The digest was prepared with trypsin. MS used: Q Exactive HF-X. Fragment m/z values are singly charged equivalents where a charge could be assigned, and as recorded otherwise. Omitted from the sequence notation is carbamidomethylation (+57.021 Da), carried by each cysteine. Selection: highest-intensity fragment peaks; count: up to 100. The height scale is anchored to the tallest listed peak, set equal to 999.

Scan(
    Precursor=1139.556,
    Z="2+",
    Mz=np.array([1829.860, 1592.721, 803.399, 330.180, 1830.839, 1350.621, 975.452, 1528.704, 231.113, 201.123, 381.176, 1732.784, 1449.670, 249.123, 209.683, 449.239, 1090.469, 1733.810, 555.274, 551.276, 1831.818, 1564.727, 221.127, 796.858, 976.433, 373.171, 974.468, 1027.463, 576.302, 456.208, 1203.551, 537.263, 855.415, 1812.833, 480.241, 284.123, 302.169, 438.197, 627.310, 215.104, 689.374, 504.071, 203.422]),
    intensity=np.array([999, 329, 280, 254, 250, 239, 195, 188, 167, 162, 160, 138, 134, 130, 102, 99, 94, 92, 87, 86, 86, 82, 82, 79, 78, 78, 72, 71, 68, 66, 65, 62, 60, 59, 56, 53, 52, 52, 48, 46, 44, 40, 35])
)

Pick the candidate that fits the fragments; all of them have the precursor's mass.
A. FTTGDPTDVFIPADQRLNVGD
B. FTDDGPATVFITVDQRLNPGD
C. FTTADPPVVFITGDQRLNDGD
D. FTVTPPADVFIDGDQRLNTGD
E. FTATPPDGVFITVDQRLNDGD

(D)
A count of matched b and y ions gives 1 for A, 1 for B, 5 for C, 11 for D and 1 for E.

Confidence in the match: confident, 99%
Peak annotations: y7 (803.399), y9 (975.452), y10 (1090.469), y11 (1203.551), y12 (1350.621), y13 (1449.670), y14 (1564.727), y16 (1732.784), y17 (1829.860), b2 (249.123), b4 (449.239), y17-NH3 (1812.833), b2-H2O (231.113), b3-H2O (330.180), a2 (221.127), int TV (201.123), int DV (215.104), int PAD (284.123), int TVT (302.169), int PPAD (381.176), int PPADV (480.241), int PPADVF (627.310)